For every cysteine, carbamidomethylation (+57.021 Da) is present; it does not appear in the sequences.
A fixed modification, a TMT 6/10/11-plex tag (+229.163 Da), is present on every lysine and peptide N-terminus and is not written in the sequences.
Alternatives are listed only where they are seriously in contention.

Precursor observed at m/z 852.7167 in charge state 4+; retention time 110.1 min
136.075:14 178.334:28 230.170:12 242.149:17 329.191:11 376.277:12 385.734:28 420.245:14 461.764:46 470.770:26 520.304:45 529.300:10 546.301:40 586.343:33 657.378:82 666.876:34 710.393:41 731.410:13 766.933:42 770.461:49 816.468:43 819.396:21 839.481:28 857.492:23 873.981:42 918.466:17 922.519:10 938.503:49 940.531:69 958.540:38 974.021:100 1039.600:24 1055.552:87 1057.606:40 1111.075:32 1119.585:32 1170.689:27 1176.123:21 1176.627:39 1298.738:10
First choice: IQDALSTVLQYAEDVLSGKVSADNTVGR
Estimated probability: 99%
Modified residues: only the fixed ones | Elemental formula: C142[13C]8H249N37[15N]2O50 | Calculated mass: 3406.8350 Da | Protein: Eukaryotic translation initiation factor 3 subunit F (EIF3F, O00303) | Species: Homo sapiens | Residues the ladder does not order: I1-D3, G18-K19, S21-D23, N24-R28
Annotation:
- y17^2, 974.021
- y18^2, 1055.552
- b4, 657.378
- b7-H2O, 940.531
- y16^2, 938.503
- b5, 770.461
- y14^2, 816.468
- y13^2, 766.933
- y15^2, 873.981
- y12^2, 710.393
- b8, 1057.606
- y5, 546.301
- y20^2+i, 1176.627
- b7, 958.540
- y11^2, 666.876
- b3, 586.343
- y19^2, 1119.585
- y19-NH3^2, 1111.075
- b6-H2O, 839.481
- b9, 1170.689
- b8-H2O, 1039.600
- b6, 857.492
- y8, 819.396
- y20^2, 1176.123
- internal LQ, 242.149
- y9, 918.466
- immonium Y, 136.075
- whole tag, 230.170

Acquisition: Sampled organism(s): Homo sapiens. Sample conditions: material: cultured cells. Peptides were generated by digestion with trypsin. Instrument and fragmentation method: Orbitrap Fusion Lumos, HCD.